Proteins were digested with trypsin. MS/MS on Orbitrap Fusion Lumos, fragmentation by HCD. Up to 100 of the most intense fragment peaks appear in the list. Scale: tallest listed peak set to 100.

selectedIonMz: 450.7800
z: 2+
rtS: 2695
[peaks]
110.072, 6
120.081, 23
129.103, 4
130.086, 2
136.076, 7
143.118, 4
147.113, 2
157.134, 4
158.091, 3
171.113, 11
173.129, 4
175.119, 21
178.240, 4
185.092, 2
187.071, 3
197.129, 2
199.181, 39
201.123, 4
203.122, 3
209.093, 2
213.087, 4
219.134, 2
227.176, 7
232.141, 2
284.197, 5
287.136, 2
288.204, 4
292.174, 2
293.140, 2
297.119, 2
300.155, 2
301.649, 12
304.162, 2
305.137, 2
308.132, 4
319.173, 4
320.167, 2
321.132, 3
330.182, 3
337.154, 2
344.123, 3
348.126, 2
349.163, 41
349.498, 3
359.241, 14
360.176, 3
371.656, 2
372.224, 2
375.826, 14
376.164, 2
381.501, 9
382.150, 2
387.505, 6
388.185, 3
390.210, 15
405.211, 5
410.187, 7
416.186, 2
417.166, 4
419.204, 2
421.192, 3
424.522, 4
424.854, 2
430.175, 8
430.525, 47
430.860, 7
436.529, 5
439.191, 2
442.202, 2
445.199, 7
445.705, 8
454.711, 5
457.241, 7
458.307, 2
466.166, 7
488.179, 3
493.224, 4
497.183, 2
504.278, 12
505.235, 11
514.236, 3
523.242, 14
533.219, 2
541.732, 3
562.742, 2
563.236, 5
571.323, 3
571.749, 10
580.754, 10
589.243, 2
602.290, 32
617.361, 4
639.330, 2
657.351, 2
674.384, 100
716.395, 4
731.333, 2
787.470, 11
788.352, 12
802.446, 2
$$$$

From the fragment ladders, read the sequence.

Precursor neutral mass is 899.545 Da (m/z 450.7800, charge state 2+).

The y ions, taken from the C-terminus, build up from water plus a proton (19.018):
y1 175.119: +156.101 = R
y2 304.162: +129.043 = E
y3 405.211: +101.049 = T
y4 504.278: +99.067 = V
y5 617.361: +113.083 = L/I
y6 674.384: +57.023 = G
y7 787.470: +113.086 = L/I
Last y ion to MH+: 113.08 = L/I

The b ions, taken from the N-terminus, build up from a proton (1.007):
b2 227.176: +226.169 = tentatively L/I + L/I
b3 284.197: +57.021 = G

The match is LIGLVTER (calculated mass 899.544 Da). The steps do not tell L from I, so the letters chosen there are not shown by the ladders.

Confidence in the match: 99%
Peak identities: {"175.119": "y1", "304.162": "y2", "405.211": "y3", "504.278": "y4", "617.361": "y5", "674.384": "y6", "787.470": "y7", "227.176": "b2", "284.197": "b3", "158.091": "y1-NH3", "287.136": "y2-NH3", "388.185": "y3-NH3", "657.351": "y6-NH3", "199.181": "a2"}